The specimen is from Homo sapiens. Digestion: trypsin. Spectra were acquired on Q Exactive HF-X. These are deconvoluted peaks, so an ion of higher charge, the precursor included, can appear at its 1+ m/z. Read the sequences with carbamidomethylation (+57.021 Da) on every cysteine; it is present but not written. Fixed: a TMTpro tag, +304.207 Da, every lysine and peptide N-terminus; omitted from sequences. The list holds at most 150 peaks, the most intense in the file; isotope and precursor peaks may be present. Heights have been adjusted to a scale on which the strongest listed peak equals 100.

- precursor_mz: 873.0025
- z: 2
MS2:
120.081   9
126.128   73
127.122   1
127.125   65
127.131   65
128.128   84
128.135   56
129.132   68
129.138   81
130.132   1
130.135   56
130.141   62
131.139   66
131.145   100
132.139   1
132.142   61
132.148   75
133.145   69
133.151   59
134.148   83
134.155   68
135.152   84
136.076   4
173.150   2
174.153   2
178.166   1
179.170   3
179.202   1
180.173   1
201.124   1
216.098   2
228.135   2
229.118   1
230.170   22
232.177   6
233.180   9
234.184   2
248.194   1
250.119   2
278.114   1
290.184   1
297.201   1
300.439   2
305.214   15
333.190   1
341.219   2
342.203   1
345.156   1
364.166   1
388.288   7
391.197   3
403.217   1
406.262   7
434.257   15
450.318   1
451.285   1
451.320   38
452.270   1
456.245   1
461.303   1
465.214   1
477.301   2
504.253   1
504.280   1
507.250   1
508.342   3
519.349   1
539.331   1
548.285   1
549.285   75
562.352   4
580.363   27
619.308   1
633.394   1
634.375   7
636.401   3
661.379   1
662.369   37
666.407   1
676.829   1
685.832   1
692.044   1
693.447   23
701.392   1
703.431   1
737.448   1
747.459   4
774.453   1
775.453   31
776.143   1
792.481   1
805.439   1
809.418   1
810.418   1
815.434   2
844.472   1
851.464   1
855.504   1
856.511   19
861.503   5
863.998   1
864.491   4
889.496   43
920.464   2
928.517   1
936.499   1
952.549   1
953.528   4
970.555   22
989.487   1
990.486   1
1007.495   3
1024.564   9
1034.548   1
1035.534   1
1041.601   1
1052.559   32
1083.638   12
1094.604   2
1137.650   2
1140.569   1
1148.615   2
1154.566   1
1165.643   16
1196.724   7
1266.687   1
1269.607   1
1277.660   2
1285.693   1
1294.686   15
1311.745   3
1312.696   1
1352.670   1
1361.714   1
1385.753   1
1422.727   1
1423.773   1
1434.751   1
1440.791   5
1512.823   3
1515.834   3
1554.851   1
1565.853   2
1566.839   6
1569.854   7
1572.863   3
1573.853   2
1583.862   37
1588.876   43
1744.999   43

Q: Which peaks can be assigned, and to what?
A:
451.320 → y1 +K
580.363 → y2 +E
693.447 → y3 +L
856.511 → y4 +Y
970.555 → y5 +N
1083.638 → y6 +L
1196.724 → y7 +I
1311.745 → y8 +D
434.257 → b1 +E
549.285 → b2 +D
662.369 → b3 +I
775.453 → b4 +L
889.496 → b5 +N
1052.559 → b6 +Y
1165.643 → b7 +L
1294.686 → b8 +E
562.352 → y2-H2O
952.549 → y5-H2O
953.528 → y5-NH3
1034.548 → b6-H2O
1035.534 → b6-NH3
1148.615 → b7-NH3
1277.660 → b8-NH3
406.262 → a1
634.375 → a3
747.459 → a4
861.503 → a5
1024.564 → a6
1137.650 → a7
1266.687 → a8
863.998 → prec-H2O²⁺
864.491 → prec-NH3²⁺
1744.999 → prec
201.124 → DI-CO internal
228.135 → LN internal
229.118 → DI internal
250.119 → NY-CO internal
278.114 → NY internal
341.219 → ILN internal
342.203 → DIL internal
391.197 → LNY internal
456.245 → DILN internal
504.280 → ILNY internal
136.076 → Y immonium
305.214 → intact tag
126.128 → reporter
127.122 → reporter
127.125 → reporter
127.131 → reporter
128.128 → reporter
128.135 → reporter
129.132 → reporter
129.138 → reporter
130.132 → reporter
130.135 → reporter
130.141 → reporter
131.139 → reporter
131.145 → reporter
132.139 → reporter
132.142 → reporter
132.148 → reporter
133.145 → reporter
133.151 → reporter
134.148 → reporter
134.155 → reporter
135.152 → reporter

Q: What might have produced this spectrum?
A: EDILNYLEK
ID confidence: 0.99

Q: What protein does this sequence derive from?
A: Lipoamide acyltransferase component of branched-chain alpha-keto acid dehydrogenase complex, mitochondrial (DBT, P11182), residues 203 to 211.

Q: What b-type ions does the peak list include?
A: b1, b2, b3, b4, b5, b6, b7 and b8.

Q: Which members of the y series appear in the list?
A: y1, y2, y3, y4, y5, y6, y7 and y8.